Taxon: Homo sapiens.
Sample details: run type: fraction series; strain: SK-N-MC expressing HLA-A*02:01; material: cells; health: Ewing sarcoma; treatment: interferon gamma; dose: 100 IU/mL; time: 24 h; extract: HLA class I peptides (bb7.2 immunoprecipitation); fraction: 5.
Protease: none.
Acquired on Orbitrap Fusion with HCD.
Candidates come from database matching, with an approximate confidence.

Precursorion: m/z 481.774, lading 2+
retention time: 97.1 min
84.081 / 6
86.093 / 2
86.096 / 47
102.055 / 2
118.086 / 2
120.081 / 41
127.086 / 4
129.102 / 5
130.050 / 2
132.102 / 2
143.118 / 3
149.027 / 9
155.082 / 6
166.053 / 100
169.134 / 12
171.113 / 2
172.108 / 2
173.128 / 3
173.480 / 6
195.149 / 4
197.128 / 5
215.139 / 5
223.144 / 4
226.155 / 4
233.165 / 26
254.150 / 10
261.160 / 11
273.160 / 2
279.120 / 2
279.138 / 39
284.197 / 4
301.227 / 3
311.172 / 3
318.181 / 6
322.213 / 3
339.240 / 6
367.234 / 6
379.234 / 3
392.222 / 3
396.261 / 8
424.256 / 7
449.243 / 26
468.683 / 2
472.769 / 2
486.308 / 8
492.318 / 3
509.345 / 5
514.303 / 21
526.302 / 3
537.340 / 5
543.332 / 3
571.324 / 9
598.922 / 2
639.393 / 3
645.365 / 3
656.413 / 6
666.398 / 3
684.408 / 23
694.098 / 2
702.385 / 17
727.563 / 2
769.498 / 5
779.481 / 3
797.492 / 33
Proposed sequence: FLGPVGLIM[+15.9949]
Chance of being right: 99%
Formula: C46H75N9O11S; Calculated mass: 961.5307 Da; Matched intensity: 82%; Bond coverage: 6 of 8; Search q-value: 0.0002; From protein: 1-acyl-sn-glycerol-3-phosphate acyltransferase beta (AGPAT2, O15120); Taxon: Homo sapiens; Precursor neutral mass: 961.533 Da; Order not shown by the fragments: F1-L2, P4-V5
Annotated peaks:
y1 166.053
imm. L/I 86.096
imm. F 120.081
y2 279.138
b8 797.492
a2 233.165
y4 449.243
b7 684.408
b5 514.303
y7 702.385
internal PV-CO 169.134
b2 261.160
internal GPV 254.150
b6 571.324
a5 486.308
internal GP 155.082
b3 318.181
a7 656.413
internal LGPV 367.234
a8 769.498
internal PV 197.128
y2-CH4SO 215.139
internal GP-CO 127.086
internal GLI 284.197
y6 645.365
internal GPVG 311.172
y3 392.222
b7-H2O 666.398
b8-H2O 779.481
internal LG-CO 143.118
a6 543.332
y1-CH4SO 102.055
internal LG 171.113
parent-H2O++ 472.769